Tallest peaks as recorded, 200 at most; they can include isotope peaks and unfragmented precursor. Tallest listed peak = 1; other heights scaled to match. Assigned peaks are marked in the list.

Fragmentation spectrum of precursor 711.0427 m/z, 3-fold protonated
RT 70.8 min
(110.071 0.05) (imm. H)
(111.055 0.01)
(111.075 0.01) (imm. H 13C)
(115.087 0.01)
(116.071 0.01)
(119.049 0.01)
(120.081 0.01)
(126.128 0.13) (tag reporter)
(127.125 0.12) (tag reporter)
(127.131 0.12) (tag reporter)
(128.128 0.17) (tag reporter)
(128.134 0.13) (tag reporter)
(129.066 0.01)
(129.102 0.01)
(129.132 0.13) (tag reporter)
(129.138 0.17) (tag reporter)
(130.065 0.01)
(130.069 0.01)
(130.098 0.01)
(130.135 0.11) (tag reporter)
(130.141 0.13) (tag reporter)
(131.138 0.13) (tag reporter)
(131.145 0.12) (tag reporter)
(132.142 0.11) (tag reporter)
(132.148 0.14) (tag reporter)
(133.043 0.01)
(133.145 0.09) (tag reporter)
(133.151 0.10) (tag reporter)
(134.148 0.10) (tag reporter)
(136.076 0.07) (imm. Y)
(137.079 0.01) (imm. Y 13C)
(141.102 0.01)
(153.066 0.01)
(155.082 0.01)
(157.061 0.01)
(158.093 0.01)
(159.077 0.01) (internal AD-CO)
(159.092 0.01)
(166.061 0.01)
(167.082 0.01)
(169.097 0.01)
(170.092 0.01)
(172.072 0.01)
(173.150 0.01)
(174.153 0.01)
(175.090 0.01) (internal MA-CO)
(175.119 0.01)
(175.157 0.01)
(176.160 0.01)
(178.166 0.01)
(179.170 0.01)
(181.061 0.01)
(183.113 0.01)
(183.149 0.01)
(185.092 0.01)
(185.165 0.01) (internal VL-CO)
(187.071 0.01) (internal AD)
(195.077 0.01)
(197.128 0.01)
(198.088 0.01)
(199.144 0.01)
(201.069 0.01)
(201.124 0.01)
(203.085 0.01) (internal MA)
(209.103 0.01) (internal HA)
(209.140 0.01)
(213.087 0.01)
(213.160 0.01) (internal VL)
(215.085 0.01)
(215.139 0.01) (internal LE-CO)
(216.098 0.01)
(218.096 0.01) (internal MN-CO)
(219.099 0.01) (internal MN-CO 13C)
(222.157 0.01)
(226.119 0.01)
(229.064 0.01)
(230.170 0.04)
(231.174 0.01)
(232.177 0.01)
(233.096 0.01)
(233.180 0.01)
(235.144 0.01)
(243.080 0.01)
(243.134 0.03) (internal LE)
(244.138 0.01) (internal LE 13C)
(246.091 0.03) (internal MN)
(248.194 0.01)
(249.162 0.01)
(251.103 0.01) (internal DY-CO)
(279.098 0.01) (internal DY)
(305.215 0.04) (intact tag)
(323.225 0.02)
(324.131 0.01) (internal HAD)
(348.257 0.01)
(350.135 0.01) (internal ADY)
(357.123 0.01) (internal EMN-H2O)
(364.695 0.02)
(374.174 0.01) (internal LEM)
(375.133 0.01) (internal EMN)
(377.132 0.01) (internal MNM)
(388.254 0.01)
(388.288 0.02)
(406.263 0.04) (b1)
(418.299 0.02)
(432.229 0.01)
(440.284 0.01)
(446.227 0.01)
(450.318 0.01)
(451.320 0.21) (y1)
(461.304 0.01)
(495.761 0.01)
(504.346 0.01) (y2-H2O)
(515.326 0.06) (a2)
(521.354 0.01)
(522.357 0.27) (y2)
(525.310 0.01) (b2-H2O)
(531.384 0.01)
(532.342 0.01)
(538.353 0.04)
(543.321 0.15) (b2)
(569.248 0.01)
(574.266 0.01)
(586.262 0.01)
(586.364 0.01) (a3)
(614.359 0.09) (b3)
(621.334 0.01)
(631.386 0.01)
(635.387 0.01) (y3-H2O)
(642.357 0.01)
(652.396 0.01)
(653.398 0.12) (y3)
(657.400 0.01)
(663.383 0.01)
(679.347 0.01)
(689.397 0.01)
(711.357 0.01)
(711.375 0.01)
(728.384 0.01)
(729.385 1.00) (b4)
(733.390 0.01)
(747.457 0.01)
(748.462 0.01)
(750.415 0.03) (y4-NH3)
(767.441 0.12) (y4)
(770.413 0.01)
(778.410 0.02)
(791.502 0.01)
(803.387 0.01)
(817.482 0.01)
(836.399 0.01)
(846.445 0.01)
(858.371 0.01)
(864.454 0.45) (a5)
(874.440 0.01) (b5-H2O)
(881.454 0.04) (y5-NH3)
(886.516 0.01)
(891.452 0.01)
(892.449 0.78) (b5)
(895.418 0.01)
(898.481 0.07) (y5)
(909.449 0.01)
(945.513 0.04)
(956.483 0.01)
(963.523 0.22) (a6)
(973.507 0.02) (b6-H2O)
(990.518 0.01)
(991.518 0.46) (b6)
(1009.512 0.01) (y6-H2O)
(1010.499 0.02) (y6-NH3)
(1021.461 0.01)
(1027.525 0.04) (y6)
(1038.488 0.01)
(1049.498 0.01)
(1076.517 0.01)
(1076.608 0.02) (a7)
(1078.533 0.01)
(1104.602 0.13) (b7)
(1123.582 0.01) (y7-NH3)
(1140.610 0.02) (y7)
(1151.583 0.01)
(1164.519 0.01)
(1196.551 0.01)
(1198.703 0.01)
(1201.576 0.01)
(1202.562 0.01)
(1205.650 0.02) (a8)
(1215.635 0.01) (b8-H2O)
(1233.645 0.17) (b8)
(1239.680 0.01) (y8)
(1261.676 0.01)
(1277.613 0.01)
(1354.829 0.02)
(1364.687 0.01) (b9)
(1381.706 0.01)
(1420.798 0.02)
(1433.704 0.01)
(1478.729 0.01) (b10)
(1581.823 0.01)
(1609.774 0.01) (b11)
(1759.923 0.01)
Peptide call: (+304.21)-THADYVLEMNMAK(+304.21)
Certainty: almost certain, 99%
Mods: a TMTpro tag on the N-terminus and a TMTpro tag on K13
Elemental formula: C81[13C]14H153N19[15N]4O27S2
Precursor mass error: -1.7 ppm
Intensity explained: 91%
Cleavages seen: 12 of 12
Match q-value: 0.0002
Source protein: Thimet oligopeptidase (Thop1, P24155)
Taxon: Rattus norvegicus
Precursor neutral mass: 2130.106 Da
Order taken from the database: none

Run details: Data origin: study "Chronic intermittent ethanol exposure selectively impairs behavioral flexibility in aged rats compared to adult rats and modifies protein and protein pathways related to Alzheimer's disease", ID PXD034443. Origin (species): Rattus norvegicus. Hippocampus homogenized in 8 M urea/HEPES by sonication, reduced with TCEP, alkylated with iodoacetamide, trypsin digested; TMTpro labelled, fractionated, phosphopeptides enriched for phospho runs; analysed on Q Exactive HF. Recorded for this sample: material: hippocampus; time: young adult (8 weeks old at start); tmt mix: ethanol gavage and water gavage rats; fraction: 2. The digest was prepared with trypsin. Instrument = Q Exactive HF.